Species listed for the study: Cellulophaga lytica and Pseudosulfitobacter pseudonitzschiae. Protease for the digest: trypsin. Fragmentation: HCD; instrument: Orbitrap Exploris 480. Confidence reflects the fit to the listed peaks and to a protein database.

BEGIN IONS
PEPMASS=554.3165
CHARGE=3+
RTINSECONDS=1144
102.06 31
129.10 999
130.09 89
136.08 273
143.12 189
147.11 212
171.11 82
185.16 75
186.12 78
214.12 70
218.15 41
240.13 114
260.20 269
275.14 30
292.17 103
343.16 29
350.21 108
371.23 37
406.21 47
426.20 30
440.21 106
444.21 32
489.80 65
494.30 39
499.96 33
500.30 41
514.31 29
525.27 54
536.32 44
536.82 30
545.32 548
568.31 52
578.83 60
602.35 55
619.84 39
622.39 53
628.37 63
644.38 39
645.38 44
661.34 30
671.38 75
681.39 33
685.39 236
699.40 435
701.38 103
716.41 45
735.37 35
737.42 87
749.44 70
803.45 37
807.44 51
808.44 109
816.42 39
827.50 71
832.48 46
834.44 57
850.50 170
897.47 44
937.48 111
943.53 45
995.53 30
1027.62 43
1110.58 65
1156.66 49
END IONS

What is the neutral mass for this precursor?
1659.928 Da, where the mass equals 3 times (m/z − 1.00728).

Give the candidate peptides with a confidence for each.
* YKNVETVKPGGLDLK (firm, 99%)

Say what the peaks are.
m/z 102.06: Imm-E
m/z 129.10: y1-H2O
m/z 130.09: y1-NH3
m/z 136.08: Imm-Y
m/z 143.12: int GL-CO
m/z 147.11: y1
m/z 171.11: int GL
m/z 186.12: int NV-CO
m/z 214.12: int NV
m/z 260.20: y2
m/z 275.14: b2-NH3
m/z 292.17: b2
m/z 343.16: int NVE
m/z 350.21: y7(2+)
m/z 406.21: b3
m/z 440.21: int PGGLD
m/z 444.21: int NVET
m/z 499.96: y14(3+)
m/z 500.30: y14(3+) 13C
m/z 514.31: y10(2+)
m/z 578.83: y11(2+)
m/z 602.35: y6
m/z 628.37: y12(2+)
m/z 681.39: y7-H2O
m/z 685.39: y13(2+)
m/z 699.40: y7
m/z 701.38: b13(2+)
m/z 735.37: b6
m/z 749.44: y14(2+)
m/z 816.42: b7-H2O
m/z 827.50: y8
m/z 834.44: b7
m/z 1027.62: y10
m/z 1156.66: y11